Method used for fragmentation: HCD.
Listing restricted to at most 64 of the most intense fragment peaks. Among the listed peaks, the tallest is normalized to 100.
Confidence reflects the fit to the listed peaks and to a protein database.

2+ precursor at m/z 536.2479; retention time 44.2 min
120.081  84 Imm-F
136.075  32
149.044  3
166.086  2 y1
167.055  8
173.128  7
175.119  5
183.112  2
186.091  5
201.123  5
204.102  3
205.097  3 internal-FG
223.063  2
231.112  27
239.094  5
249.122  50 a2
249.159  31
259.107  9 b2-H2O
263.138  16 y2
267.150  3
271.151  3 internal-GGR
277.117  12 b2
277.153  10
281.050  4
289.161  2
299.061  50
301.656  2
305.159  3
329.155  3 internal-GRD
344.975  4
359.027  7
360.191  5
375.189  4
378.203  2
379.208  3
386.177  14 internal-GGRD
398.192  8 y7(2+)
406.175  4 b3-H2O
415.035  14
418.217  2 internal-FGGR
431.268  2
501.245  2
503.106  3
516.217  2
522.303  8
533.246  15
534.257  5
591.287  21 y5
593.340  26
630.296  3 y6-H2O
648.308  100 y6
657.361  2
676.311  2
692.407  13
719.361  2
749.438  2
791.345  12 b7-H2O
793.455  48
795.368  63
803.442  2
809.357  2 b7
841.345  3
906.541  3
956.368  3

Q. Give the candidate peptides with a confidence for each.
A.
  EFFGGRDPF, probability 0.99

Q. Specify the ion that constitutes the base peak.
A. Peak at m/z 648.308, assigned y6: the last 6 residues (GGRDPF), charge 1+.